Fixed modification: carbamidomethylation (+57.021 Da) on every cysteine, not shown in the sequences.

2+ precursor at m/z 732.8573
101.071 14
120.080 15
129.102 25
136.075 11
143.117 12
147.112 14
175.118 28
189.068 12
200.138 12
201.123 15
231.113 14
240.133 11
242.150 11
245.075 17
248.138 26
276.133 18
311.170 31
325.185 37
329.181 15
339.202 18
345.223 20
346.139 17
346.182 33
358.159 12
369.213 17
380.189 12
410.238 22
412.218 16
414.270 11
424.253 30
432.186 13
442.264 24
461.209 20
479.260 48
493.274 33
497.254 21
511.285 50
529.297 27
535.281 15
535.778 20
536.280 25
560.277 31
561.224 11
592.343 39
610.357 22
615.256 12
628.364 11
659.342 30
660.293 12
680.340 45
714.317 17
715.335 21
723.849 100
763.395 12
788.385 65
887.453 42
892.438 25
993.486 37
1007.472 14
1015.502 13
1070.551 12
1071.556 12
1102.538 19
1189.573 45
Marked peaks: 175.118 (y1 +R) | 346.182 (y3 +GN) | 461.209 (y4 +D) | 560.277 (y5 +V) | 659.342 (y6 +V) | 788.385 (y7 +E) | 887.453 (y8 +V) | 1015.502 (y9 +Q) | 1102.538 (y10 +S) | 1189.573 (y11 +S) | 276.133 (b2 +QF) | 346.139 (b3-17) | 432.186 (b4-18) | 561.224 (b5-17) | 660.293 (b6-17) | 101.071 (a1) | 248.138 (a2) | 723.849 (prec-18^2+) | 120.080 (imm. F)
Peptide: QFSSQVEVVDGNR
ID confidence: near certain
Mods: none; Formula: C61H97N19O23; Stretches of unproven order: Q1-F2, G11-N12

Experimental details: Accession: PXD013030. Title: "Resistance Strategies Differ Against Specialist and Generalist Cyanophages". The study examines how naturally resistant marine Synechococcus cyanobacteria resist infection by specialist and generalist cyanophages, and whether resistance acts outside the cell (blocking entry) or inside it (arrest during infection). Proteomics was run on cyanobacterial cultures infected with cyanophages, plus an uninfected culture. The sample: organism: Synechococcus; treatment: cyanophage infection. Protein digestion was performed with trypsin. Which instrument and fragmentation? Q Exactive and HCD.